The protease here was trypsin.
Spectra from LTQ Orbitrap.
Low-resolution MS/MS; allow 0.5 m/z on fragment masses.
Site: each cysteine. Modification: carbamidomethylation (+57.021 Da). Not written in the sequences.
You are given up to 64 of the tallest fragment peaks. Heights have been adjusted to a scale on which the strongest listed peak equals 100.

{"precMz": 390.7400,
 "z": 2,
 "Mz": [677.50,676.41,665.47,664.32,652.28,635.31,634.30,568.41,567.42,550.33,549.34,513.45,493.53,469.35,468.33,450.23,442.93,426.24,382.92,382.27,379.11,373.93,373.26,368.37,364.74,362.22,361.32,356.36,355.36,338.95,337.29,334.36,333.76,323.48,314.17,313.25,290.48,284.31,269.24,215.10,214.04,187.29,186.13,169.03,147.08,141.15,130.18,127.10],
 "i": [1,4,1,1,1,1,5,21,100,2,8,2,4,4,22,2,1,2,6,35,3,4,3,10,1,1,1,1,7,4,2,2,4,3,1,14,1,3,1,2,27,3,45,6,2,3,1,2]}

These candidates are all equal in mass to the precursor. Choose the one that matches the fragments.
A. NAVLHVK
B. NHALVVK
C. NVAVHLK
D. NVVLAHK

D
b and y ion matches: 5 for A, 4 for B, 6 for C and 10 for D.

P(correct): 99%
Marked peaks:
a2: 186.13
b2: 214.04
y2: 284.31
b3: 313.25
y6^2: 333.76
y3: 355.36
y3 iso1: 356.36
y4: 468.33
y5-H2O: 549.34
y5: 567.42
y5 iso1: 568.41
b6: 634.30
b6 iso1: 635.31